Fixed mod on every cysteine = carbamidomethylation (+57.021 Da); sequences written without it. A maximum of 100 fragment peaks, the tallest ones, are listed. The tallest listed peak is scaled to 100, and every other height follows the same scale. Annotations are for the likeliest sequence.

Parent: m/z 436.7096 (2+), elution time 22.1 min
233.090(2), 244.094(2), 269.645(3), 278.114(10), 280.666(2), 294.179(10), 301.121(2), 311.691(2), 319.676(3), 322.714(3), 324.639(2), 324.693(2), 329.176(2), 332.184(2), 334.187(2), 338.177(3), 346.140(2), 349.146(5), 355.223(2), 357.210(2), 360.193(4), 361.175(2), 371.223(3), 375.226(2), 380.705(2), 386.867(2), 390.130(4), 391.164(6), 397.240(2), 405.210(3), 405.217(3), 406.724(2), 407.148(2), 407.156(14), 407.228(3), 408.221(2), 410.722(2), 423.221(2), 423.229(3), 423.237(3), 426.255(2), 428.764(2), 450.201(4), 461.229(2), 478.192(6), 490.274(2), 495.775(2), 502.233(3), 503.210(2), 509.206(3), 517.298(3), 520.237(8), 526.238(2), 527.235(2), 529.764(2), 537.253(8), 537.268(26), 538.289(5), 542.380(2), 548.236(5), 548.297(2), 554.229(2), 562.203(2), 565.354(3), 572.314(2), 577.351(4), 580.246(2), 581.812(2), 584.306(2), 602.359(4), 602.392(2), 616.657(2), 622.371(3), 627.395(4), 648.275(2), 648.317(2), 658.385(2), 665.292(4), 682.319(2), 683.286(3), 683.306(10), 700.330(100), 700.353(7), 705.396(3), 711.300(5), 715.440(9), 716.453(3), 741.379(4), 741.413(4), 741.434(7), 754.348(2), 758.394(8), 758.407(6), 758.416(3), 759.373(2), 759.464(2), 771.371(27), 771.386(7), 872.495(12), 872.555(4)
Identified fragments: y2+ at 294.18 | y3+ at 423.22 | y4+ at 537.27 | y5+ at 700.33 | y6+ at 771.37 | b4+ at 450.20 | y3-H2O+ at 405.21 | y4-NH3+ at 520.24 | y5-H2O+ at 682.32 | y5-NH3+ at 683.31 | y6-NH3+ at 754.35 | int(NEF) at 391.16 | int(YNE) at 407.16 | int(AYNE) at 478.19 | int(YNEF) at 554.23
Sequence: TAYNEFK, probability 99%
Modifications: none
Formula: C40H57N9O13
Calculated mass: 871.4076 Da
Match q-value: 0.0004
Neutral mass: 871.405 Da
Residues the ladder does not order: F6-K7

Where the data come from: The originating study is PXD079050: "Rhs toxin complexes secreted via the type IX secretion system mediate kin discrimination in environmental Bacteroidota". Sample species: Chryseobacterium nematophagum. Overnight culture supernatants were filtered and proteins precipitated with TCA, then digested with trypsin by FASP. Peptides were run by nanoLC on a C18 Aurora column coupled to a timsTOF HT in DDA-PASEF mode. The sample was digested using trypsin. MS used: timsTOF HT.